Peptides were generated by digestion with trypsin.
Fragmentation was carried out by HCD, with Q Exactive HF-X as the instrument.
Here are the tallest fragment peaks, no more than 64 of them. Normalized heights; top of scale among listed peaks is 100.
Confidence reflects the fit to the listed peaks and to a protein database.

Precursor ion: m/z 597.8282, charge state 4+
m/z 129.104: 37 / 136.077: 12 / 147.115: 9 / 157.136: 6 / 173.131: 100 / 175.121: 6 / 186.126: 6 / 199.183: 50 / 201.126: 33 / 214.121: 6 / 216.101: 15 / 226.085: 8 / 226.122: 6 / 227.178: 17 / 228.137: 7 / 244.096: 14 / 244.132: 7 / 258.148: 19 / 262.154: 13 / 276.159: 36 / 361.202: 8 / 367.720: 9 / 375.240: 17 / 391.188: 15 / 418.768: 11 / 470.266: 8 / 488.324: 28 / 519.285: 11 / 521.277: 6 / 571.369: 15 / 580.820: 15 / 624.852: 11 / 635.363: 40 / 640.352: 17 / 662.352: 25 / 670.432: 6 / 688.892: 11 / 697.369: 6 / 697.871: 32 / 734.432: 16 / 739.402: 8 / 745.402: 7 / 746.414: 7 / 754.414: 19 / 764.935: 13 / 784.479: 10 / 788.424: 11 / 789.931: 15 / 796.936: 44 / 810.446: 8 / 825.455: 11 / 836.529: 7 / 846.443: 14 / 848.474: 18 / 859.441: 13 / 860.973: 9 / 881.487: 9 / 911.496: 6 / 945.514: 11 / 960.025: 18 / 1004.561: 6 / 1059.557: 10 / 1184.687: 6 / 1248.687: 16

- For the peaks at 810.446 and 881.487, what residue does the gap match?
  Delta = 71.041; match: alanine (A) (residue mass 71.037).

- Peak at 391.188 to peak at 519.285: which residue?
  The two peaks differ by 128.097; this matches lysine (K), residue mass 128.095.

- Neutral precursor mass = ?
  2387.284 Da = 4 × (m/z − 1.00728).

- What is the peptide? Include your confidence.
  IINEPTAAALAYGLDKLDKN(deam)EK
Confidence in the match: very high

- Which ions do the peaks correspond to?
  y1-H2O = 129.104 | immonium Y = 136.077 | y1 = 147.115 | a2 = 199.183 | int(AAA) = 214.121 | int(TAA-H2O) = 226.122 | b2 = 227.178 | int(TAA) = 244.132 | y2-H2O = 258.148 | y2 = 276.159 | y3 = 391.188 | b4 = 470.266 | y4 = 519.285 | y10 2+ = 580.820 | y18 3+ = 640.352 | y11 2+ = 662.352 | y12 2+ = 697.871 | b7 = 739.402 | y13-H2O 2+ = 745.402 | y13 2+ = 754.414 | y14 2+ = 789.931 | b8 = 810.446 | y15 2+ = 825.455 | y16 2+ = 860.973 | b9 = 881.487 | y17 2+ = 911.496 | y18 2+ = 960.025

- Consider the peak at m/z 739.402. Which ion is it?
  The annotation at m/z 739.402 is b7, which stands for the first 7 residues (IINEPTA), charge 1+.

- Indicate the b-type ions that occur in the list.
  b2, b4, b7, b8 and b9.

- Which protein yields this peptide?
  Chaperone protein DnaK (dnaK, A0AB35FWL2, Leuconostoc gelidum), residues 143 to 164 (other genes whose proteins hold it: 1).

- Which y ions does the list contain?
  y1, y2, y3, y4, y10, y11, y12, y13, y14, y15, y16, y17 and y18.